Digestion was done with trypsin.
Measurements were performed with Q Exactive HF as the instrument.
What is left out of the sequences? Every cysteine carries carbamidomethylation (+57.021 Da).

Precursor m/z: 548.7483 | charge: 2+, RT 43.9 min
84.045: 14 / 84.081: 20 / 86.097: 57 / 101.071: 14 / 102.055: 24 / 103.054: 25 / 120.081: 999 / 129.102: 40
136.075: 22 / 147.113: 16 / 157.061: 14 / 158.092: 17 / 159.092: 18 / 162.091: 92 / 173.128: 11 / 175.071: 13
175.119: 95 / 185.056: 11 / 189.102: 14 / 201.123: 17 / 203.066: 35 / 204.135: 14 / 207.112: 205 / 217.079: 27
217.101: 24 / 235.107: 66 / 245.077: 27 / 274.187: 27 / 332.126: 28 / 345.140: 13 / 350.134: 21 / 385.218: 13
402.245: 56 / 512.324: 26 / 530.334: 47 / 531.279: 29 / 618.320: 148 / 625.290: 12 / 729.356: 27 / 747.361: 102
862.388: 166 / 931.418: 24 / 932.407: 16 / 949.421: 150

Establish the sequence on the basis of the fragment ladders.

The precursor has m/z 548.7483 and charge 2+, which gives a neutral mass of 1095.482 Da.

y series, reading in from the C-terminus, initial value water plus a proton (19.018):
y1 175.119: +156.101 = R
y2 274.187: +99.068 = V
y3 402.245: +128.058 = Q
y5 618.320: +216.075 = possibly D + T, or E + S
y6 747.361: +129.041 = E
y7 862.388: +115.027 = D
y8 949.421: +87.033 = S
What is left from the last y ion to MH+: 147.07 = F

b ions read from the N-terminal end; the starting point is a proton (1.007):
b2 235.107: +234.100 = possibly A + Y, or F + S, or H + P
b3 350.134: +115.027 = D

Combined: FSDE{216.075}QVR. These steps give only the mass of each gap.

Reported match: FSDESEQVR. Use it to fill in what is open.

SE weighs 216.075, for the gap of 216.075.
Its calculated mass is 1095.483 Da, and the precursor gives 1095.482.

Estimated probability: 0.99
Ion assignments:
- imm. F, 120.081
- a2, 207.112
- y7, 862.388
- y8, 949.421
- y5, 618.320
- y6, 747.361
- y1, 175.119
- b2, 235.107
- y3, 402.245
- internal SD, 203.066
- b3-H2O, 332.126
- internal DE, 245.077
- y6-H2O, 729.356
- y2, 274.187
- y8-H2O, 931.418
- imm. E, 102.055
- b3, 350.134
- y1-NH3, 158.092
- imm. E-H2O, 84.045
- imm. Q, 101.071
- internal SD-CO, 175.071
- y3-NH3, 385.218
- internal SEQ, 345.140
- internal SD-H2O, 185.056